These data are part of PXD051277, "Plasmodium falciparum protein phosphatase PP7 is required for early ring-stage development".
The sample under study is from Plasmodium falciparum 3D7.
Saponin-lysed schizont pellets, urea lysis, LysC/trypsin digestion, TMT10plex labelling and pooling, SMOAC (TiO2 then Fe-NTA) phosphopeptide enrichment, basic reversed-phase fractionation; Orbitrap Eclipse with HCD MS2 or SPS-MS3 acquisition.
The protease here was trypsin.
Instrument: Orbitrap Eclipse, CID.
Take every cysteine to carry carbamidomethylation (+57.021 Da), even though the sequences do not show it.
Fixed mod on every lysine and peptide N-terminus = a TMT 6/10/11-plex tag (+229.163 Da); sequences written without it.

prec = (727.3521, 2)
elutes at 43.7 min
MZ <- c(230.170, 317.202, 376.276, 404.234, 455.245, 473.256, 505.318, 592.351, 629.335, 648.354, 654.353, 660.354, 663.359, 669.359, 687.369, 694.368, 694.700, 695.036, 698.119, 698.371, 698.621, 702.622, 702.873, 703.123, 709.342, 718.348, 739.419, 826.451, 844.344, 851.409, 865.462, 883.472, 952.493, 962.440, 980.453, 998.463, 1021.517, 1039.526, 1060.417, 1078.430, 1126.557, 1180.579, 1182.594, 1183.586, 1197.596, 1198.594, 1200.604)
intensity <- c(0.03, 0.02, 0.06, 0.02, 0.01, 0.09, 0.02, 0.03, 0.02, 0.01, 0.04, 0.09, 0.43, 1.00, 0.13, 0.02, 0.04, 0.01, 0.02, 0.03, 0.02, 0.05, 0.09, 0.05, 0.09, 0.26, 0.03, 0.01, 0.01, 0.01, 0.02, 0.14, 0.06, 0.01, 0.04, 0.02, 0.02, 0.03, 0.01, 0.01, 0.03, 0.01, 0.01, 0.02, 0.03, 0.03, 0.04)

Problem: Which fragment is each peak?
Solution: 230.17 -> cleaved tag | 317.20 -> b(1) | 376.28 -> y(1) | 404.23 -> b(2) | 473.26 -> b(3)-H3PO4 | 505.32 -> y(2) | 592.35 -> y(3) | 718.35 -> parent-H2O^2 | 739.42 -> y(4) | 826.45 -> y(5) | 844.34 -> b(6)-H2O | 851.41 -> b(7)-H3PO4 | 865.46 -> y(6)-H2O | 883.47 -> y(6) | 952.49 -> y(7)-H3PO4 | 980.45 -> b(8)-H3PO4 | 1039.53 -> y(8)-H3PO4 | 1060.42 -> b(8)-H2O | 1078.43 -> b(8)

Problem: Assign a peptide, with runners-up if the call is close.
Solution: SSS(+79.97)GSFSEK
Estimated confidence: confident

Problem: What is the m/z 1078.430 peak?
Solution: m/z 1078.430 corresponds to b(8), i.e. the first 8 residues (SSSGSFSE), charge 1+.

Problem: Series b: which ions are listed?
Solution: b1, b2 and b8.

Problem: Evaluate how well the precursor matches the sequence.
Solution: A theoretical m/z of 727.3524 puts the error at -0.5 ppm.